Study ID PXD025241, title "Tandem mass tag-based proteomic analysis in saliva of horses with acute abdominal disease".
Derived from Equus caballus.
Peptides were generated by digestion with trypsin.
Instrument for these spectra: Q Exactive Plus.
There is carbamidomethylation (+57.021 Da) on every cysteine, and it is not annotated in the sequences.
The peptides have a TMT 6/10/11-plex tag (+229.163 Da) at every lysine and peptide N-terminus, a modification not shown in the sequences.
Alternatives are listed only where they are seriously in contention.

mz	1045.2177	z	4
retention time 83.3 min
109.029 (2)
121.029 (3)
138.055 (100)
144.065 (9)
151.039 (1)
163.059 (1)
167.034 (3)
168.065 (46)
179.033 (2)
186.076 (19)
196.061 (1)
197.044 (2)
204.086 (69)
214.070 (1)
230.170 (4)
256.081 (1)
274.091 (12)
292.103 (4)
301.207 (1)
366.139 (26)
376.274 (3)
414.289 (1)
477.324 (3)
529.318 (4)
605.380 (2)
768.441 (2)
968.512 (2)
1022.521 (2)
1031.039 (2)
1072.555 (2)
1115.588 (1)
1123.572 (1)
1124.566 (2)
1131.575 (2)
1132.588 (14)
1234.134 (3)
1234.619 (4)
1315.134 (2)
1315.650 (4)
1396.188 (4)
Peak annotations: HexNAc fragment 138.055 | HexNAc fragment 144.065 | HexNAc-2H2O 168.065 | HexNAc-H2O 186.076 | HexNAc 204.086 | cleaved tag 230.170 | NeuAc-H2O 274.091 | NeuAc 292.103 | b1 301.207 | HexHexNAc 366.139 | y1 376.274 | b2 414.289 | y2 477.324 | b3 529.318 | y3 605.380 | y4 768.441 | y6 968.512 | Y0^2 1031.039 | y7 1131.575 | Y1^2 1132.588 | Y2^2 1234.134 | Y3^2 1315.134 | Y4^2 1396.188
Likeliest peptide: ALDN(HexNAc5Hex5NeuAc1)SSLYAEYQTK
Est. probability: 90%
Lower-ranked matches: none
Modified residues: an N-glycan of composition HexNAc5Hex5NeuAc1 on N4
Formula: C167[13C]8H279N25[15N]2O88
Matched intensity: 91%
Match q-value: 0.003
Measured neutral mass: 4176.842 Da